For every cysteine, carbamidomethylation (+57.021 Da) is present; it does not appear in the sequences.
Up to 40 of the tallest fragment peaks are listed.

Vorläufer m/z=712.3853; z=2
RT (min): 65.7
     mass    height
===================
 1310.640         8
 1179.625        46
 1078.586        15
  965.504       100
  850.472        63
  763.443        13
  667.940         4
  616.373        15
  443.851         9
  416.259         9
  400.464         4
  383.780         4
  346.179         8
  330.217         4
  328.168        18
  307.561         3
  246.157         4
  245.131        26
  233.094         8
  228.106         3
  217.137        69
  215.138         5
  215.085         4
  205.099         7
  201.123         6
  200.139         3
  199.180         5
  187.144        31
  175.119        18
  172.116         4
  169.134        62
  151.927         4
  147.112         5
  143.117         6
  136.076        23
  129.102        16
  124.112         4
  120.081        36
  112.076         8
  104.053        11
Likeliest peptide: IMTIDSFSLAVAR, probability 99%
Formula: C63H106N16O19S; Theoretical neutral mass: 1422.7541 Da; Intensity explained: 74%; Cleavages seen: 9 of 12; Residues whose order the peaks leave open: I1-M2, S8-L9, A10-V11
Assignments:
m/z 104.053: imm M
m/z 120.081: imm F
m/z 175.119: y1
m/z 187.144: TI-CO internal
m/z 201.123: SL internal
m/z 205.099: MT-CO internal
m/z 215.085: MT-H2O internal
m/z 215.138: TI internal
m/z 217.137: a2
m/z 233.094: MT internal
m/z 245.131: b2
m/z 246.157: y2
m/z 328.168: b3-H2O
m/z 346.179: b3
m/z 416.259: y4
m/z 616.373: y6
m/z 763.443: y7
m/z 850.472: y8
m/z 965.504: y9
m/z 1078.586: y10
m/z 1179.625: y11

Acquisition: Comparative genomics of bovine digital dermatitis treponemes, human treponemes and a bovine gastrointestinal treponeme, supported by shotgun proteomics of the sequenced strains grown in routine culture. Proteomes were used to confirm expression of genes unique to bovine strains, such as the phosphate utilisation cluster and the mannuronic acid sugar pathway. Conditions of this sample: material: cell pellet. Digest: trypsin. Analysis was carried out on Q Exactive.